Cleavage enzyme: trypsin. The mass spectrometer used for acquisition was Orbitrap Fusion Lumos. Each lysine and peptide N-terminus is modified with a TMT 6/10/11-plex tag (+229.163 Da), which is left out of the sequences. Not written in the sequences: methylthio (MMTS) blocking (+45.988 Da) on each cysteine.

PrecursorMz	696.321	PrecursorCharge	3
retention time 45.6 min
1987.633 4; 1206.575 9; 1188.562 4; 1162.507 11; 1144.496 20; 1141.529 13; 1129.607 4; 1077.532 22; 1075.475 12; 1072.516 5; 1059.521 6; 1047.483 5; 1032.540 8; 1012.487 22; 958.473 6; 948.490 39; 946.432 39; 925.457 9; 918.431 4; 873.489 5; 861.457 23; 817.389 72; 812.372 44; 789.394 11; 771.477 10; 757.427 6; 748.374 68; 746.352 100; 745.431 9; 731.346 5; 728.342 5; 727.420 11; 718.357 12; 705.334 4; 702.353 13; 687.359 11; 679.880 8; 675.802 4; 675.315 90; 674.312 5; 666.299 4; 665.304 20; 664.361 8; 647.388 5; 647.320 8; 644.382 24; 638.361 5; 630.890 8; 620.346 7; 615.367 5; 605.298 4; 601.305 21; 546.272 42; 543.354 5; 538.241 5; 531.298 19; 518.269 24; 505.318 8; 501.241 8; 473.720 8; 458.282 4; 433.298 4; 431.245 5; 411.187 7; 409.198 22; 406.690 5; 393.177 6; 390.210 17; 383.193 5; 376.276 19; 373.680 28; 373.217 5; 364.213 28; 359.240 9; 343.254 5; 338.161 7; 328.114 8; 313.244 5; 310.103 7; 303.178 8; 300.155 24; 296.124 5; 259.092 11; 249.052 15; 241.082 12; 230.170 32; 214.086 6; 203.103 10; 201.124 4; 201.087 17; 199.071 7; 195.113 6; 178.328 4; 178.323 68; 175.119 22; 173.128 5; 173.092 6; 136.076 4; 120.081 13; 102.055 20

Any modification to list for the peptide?
Yes, modified as follows: oxidation on M13.

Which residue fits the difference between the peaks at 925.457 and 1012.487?
The step is 87.030; serine (S) has residue mass 87.032 and matches it.

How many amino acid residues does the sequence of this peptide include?
Number of residues: 17.

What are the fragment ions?
y1 +R at 175.119; y2 +Q at 303.178; y3 +S at 390.210; y4 +Q at 518.269; y5 +M(+15.99) at 665.304; y6 +F at 812.372; y6++ at 406.690; y7 +L at 925.457; y8 +S at 1012.487; y9 +E at 1141.529; b3 +GGS at 431.245; b4 +D at 546.272; b5 +E at 675.315; b6 +A at 746.352; b7 +A at 817.389; b8 +E at 946.432; b9 +E at 1075.475; b10 +S at 1162.507; y4-NH3 at 501.241; y5-CH4SO at 601.305; y6-CH4SO at 748.374; y7-CH4SO at 861.457; y8-CH4SO at 948.490; y9-CH4SO at 1077.532; y10-CH4SO at 1206.575; b6-H2O at 728.342; b10-H2O at 1144.496; a5 at 647.320; a6 at 718.357; a7 at 789.394; a8 at 918.431; a9 at 1047.483; EA-CO internal at 173.092; SL-CO internal at 173.128; EA internal at 201.087; SL internal at 201.124; EE-H2O internal at 241.082; EE internal at 259.092; E immonium at 102.055; F immonium at 120.081; tag ion at 230.170

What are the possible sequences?
GGSDEAAEESLFM(+15.99)QSQR
P(correct): 0.99

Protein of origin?
Svs2 protein (Semg1, Q3B802), residues 53 to 69 (other genes whose proteins hold it: 1).

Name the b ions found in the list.
b3, b4, b5, b6, b7, b8, b9 and b10.

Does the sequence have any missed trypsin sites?
No.